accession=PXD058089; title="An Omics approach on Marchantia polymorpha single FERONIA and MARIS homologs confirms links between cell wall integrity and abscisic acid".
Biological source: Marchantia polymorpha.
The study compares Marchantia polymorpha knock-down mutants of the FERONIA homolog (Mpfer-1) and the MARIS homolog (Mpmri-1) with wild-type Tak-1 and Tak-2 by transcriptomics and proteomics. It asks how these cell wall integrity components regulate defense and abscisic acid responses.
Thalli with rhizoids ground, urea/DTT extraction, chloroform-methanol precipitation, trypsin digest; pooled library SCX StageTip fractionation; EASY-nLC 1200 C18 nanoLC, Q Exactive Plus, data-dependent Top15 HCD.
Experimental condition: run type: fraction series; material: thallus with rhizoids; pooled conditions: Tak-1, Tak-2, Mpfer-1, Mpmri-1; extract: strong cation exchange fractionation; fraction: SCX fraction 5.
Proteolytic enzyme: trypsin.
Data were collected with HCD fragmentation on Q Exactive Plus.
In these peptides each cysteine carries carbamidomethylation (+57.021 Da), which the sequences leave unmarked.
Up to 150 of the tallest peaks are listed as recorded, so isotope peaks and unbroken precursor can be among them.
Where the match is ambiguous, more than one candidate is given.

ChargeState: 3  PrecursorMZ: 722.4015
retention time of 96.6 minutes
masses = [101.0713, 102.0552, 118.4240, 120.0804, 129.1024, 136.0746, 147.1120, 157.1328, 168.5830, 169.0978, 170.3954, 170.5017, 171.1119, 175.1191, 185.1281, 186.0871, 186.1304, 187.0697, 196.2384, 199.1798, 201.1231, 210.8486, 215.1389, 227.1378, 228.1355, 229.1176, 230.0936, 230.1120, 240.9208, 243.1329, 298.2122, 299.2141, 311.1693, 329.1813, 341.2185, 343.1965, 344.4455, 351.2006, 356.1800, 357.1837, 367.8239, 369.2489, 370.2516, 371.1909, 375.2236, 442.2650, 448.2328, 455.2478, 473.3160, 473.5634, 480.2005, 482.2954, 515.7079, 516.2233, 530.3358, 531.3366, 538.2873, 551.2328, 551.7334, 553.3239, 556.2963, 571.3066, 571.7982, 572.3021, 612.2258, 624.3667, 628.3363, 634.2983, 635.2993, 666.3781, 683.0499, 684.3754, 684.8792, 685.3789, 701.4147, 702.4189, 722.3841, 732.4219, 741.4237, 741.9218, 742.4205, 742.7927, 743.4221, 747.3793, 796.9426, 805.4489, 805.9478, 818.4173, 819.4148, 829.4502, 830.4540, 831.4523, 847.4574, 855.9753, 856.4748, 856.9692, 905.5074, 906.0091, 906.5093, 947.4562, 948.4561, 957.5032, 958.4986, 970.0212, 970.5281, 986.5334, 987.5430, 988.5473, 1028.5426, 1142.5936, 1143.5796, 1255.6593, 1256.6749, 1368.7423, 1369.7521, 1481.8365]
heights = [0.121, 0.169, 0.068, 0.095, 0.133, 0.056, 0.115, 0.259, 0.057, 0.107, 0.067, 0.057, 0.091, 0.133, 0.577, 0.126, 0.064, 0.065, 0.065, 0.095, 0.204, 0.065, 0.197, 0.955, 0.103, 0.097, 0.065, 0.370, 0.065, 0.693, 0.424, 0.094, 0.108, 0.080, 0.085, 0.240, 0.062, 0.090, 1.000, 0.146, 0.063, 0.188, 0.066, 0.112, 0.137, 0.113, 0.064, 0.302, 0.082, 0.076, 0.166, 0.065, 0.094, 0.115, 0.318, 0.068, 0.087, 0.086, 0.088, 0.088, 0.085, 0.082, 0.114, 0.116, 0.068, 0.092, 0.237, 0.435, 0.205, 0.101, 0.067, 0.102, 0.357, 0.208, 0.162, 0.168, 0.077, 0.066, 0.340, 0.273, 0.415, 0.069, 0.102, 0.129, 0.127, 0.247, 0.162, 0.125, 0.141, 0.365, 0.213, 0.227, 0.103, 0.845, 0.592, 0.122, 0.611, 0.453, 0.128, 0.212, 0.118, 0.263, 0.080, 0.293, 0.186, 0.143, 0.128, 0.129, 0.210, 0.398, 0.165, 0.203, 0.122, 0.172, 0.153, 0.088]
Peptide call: [+42.0106]-ALEVTQILLNAQSPDGAVRK [firm]
Chemical formula: C94H161N27O31
Theoretical neutral mass: 2164.1852 Da
Error: -1.2 ppm
Intensity explained: 65%
Cleavages seen: 15 of 19
Observed mass: 2164.183 Da
Labelled peaks:
101.0713,imm(Q)
102.0552,imm(E)
129.1024,y1-H2O+
147.1120,y1+
171.1119,int AV
186.0871,int NA
201.1231,int VT
215.1389,int LE-CO
227.1378,b2+
229.1176,int EV
230.1120,int TQ
243.1329,int LE
311.1693,int VTQ-H2O
329.1813,int VTQ
341.2185,int LLN
343.1965,int TQI
356.1800,b3+
357.1837,b3+ M+1
442.2650,int VTQI
455.2478,b4+
473.3160,y4+
530.3358,y5+
531.3366,y5+ M+1
538.2873,b5-H2O+
556.2963,b5+
571.7982,y11++
572.3021,y11++ M+1
628.3363,y12++
684.8792,y13++
685.3789,y13++ M+1
732.4219,y14-H2O++
741.4237,y14++
741.9218,y14++ M+1
742.4205,y7+
743.4221,y7+ M+1
796.9426,y15-NH3++
805.4489,y15++
805.9478,y15++ M+1
829.4502,y8+
847.4574,y16-NH3++
855.9753,y16++
856.4748,y16++ M+1
856.9692,y16++ M+2
905.5074,y17++
906.0091,y17++ M+1
906.5093,y17++ M+2
957.5032,y9+
958.4986,y9+ M+1
970.0212,y18++
970.5281,y18++ M+1
1028.5426,y10+
1142.5936,y11+
1255.6593,y12+
1368.7423,y13+
1369.7521,y13+ M+1
1481.8365,y14+
Likely co-fragmented peptide: ALLAPASLIAANAGVEGAVVVEK [z=3] - b2+ 185.1281, b3+ 298.2122, b4+ 369.2489, y3+ 375.2236, b7+ 624.3667, y7+ 701.4147, y8+ 830.4540